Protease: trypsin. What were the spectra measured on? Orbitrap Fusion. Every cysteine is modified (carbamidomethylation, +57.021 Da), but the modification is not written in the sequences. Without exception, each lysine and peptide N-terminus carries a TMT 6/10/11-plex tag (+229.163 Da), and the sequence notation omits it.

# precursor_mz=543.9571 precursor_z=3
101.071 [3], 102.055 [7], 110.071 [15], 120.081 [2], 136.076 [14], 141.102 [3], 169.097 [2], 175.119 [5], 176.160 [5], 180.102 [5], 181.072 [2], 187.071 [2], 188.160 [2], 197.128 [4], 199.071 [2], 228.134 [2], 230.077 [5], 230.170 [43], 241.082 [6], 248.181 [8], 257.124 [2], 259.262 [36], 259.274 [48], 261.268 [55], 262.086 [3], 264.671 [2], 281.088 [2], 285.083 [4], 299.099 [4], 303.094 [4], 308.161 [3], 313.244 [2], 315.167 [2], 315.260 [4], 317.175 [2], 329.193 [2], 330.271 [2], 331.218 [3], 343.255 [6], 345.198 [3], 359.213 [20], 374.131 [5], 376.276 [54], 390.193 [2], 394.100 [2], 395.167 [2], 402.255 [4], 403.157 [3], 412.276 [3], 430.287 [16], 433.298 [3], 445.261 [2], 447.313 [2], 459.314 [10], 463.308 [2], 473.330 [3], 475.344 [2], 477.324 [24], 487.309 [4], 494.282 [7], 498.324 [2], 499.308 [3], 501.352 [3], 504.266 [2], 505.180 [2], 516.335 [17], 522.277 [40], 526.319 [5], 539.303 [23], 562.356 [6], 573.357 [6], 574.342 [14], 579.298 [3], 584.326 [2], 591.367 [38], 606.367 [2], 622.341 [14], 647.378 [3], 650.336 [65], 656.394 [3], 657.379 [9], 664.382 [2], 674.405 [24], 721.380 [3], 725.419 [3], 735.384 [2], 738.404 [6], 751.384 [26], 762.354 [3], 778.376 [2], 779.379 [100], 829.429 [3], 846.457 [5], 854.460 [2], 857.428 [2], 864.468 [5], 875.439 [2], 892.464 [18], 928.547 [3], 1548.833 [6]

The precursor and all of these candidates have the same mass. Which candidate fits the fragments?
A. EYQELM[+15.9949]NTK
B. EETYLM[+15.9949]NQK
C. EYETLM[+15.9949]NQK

A

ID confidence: 0.99
Assignments: 376.28 is y(1); 477.32 is y(2); 591.37 is y(3); 738.40 is y(4); 359.21 is b(1); 522.28 is b(2); 650.34 is b(3); 779.38 is b(4); 892.46 is b(5); 459.31 is y(2)-H2O; 573.36 is y(3)-H2O; 574.34 is y(3)-NH3; 674.41 is y(4)-CH4SO; 721.38 is y(4)-NH3; 504.27 is b(2)-H2O; 762.35 is b(4)-NH3; 875.44 is b(5)-NH3; 331.22 is a(1); 494.28 is a(2); 622.34 is a(3); 751.38 is a(4); 864.47 is a(5); 262.09 is internal M[+15.9949]N; 101.07 is immonium Q; 102.06 is immonium E; 136.08 is immonium Y; 230.17 is tag ion